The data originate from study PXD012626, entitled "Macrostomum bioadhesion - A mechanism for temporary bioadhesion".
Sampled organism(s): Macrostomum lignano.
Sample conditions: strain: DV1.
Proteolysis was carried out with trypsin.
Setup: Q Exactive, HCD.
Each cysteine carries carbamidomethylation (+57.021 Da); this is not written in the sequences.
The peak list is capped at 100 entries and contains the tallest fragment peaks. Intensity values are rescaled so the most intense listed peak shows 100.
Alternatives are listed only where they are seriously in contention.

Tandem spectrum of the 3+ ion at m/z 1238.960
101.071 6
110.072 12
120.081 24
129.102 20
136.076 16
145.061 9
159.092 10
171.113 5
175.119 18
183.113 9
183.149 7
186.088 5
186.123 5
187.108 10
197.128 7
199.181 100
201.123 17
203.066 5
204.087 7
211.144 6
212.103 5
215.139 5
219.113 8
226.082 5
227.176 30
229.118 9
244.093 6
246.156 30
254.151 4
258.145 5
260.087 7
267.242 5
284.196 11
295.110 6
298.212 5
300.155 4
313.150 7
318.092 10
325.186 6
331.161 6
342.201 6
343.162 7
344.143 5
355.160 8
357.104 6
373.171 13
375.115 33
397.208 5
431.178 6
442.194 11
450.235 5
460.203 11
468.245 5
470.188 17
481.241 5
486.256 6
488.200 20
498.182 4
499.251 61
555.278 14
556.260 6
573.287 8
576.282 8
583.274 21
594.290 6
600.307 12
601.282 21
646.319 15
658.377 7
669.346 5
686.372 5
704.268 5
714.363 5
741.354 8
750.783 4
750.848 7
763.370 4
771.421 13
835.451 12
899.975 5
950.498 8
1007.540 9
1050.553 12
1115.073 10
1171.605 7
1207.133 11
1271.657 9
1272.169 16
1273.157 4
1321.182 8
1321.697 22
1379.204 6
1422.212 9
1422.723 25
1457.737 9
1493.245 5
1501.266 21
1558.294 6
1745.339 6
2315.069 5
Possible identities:
  LIGSDDISASDVEALESLTEQPEGLRLIYPQEAR | 99%
Formula: C160H260N42O59 | Share of listed intensity explained: 52% | Backbone bonds with an ion: 22 of 33 | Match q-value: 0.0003 | Measured neutral mass: 3713.858 Da
Fragment ions: y1 +R 175.119; y2 +A 246.156; y5 +PQE 600.307; y6 +Y 763.370; y11^2 658.377; y13^2 +PE 771.421; y14^2 +Q 835.451; y15^2 +E 899.975; y16^2 +T 950.498; y18^2 +SL 1050.553; y19^2 +E 1115.073; y20^2 +L 1171.605; y21^2 +A 1207.133; y22^2 +E 1271.657; y23^2 +V 1321.182; y25^2 +SD 1422.212; y26^2 +A 1457.737; y27^2 +S 1501.266; b2 +LI 227.176; b3 +G 284.196; b5 +SD 486.256; b6 +D 601.282; b7 +I 714.363; b29^2 1558.294; b5-H2O 468.245; b6-H2O 583.274; a2 199.181; a6 573.287; a7 686.372; internal-IGS 258.145; internal-GSD 260.087; internal-VEA 300.155; internal-SDD 318.092; internal-DDI 344.143; internal-EQP 355.160; internal-IGSD 373.171; internal-GSDD 375.115; internal-PEGL 397.208; internal-SDDI 431.178; immonium Q 101.071; immonium Y 136.076; y22^2+i 1272.169; y25^2+i 1422.723